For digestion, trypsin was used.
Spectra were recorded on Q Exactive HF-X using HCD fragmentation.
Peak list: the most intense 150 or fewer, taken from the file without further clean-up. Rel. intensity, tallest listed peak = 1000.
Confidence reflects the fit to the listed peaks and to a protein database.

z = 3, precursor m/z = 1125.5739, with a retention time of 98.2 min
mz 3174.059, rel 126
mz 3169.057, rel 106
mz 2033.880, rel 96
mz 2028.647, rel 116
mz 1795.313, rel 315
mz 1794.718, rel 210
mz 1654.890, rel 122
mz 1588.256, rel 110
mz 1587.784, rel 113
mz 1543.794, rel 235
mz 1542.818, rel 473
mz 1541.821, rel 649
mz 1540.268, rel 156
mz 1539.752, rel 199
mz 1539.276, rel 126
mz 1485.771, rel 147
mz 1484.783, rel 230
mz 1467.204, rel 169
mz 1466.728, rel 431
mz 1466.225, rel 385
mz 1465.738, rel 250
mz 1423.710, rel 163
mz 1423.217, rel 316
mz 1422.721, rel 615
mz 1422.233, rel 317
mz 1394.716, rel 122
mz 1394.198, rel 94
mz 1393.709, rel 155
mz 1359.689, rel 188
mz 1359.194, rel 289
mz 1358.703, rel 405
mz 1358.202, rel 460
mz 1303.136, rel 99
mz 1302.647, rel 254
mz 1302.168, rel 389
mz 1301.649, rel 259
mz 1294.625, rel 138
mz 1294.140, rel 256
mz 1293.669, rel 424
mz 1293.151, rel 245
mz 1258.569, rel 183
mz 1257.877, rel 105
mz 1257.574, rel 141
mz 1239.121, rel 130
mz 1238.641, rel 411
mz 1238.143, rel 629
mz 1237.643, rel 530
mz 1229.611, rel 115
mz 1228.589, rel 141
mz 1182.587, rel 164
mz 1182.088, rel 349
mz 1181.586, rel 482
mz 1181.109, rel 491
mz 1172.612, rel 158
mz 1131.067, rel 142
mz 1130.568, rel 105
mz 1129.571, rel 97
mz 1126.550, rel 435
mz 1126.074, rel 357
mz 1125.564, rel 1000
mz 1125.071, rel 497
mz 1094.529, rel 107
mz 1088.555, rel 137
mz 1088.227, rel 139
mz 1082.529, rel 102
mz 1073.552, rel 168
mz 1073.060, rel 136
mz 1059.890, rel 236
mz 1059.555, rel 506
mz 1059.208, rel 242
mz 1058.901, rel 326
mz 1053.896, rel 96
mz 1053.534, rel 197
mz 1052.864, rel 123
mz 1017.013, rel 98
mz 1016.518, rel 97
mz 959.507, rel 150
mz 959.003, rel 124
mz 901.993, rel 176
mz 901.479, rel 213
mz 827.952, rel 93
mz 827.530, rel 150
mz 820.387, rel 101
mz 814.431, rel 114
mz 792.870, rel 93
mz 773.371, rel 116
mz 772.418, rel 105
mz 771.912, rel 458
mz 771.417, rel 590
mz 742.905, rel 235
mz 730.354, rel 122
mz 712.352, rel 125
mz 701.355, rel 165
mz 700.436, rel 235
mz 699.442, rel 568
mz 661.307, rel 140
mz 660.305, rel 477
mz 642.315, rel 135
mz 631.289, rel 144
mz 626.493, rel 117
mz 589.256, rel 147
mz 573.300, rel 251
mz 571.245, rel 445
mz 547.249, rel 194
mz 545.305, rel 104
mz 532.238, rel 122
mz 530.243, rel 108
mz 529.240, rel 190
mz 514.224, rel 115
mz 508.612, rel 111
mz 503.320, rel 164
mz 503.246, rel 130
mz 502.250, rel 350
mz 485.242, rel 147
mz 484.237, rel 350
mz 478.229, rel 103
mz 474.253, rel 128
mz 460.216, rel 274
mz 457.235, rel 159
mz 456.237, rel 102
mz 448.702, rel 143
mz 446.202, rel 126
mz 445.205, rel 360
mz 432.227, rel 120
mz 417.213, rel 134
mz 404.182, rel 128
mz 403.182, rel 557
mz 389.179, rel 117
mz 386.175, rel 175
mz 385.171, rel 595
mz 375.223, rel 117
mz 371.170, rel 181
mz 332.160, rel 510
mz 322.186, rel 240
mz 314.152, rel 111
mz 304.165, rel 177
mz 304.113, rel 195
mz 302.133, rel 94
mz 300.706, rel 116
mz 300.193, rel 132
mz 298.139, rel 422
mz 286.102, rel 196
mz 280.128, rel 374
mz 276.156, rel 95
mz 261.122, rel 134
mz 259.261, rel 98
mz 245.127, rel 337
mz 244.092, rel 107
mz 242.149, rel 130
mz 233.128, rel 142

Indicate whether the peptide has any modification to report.
Yes, this peptide carries acetylation on the N-terminus.

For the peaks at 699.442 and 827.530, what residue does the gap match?
The difference is 128.088, which corresponds to lysine (K), residue mass 128.095.

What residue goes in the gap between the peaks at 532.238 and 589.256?
The separation is 57.018, consistent with glycine (G) at residue mass 57.021.

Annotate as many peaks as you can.
242.149: internal GAL
276.156: y(2)
280.128: b(3)-H2O
298.139: b(3)
332.160: internal SPF
375.223: y(3)
389.179: internal PFSG
417.213: a(4)
445.205: b(4)
460.216: internal PFSGA
503.320: y(4)
514.224: b(5)-H2O
532.238: b(5)
571.245: b(6)-H2O
573.300: internal PFSGAL
589.256: b(6)
660.305: b(7)
661.307: b(7) M+1
699.442: y(6)
742.905: y(13) 2+
771.417: y(14) 2+
773.371: b(8)
827.530: y(7)
827.952: y(15) 2+
901.479: y(16) 2+
959.003: y(17) 2+
959.507: y(17) 2+ M+1
1016.518: y(18) 2+
1017.013: y(18) 2+ M+1
1073.060: y(19) 2+
1125.564: parent 3+
1130.568: y(20) 2+
1131.067: y(20) 2+ M+1
1181.109: y(21) 2+
1237.643: y(22) 2+
1238.143: y(22) 2+ M+1
1238.641: y(22) 2+ M+2
1293.151: y(23)-NH3 2+
1301.649: y(23) 2+
1358.202: y(24) 2+
1358.703: y(24) 2+ M+1
1359.194: y(24) 2+ M+2
1359.689: y(24) 2+ M+3
1393.709: y(25) 2+
1422.233: y(26) 2+
1465.738: y(27) 2+
1484.783: y(13)
1539.276: y(28) 2+
1541.821: y(14)
1542.818: y(14) M+1
1587.784: y(29) 2+
1654.890: y(15)

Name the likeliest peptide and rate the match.
1. [+42.0106]-ASPFSGALQLTDLDDFIGPSQECIKPVKVEK [99%]

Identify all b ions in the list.
b3, b4, b5, b6, b7 and b8.

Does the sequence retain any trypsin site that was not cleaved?
1, on the C-terminal side of K28.

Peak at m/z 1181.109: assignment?
The peak at m/z 1181.109 is y(21) 2+: the last 21 residues (TDLDDFIGPSQECIKPVKVEK), charge 2+.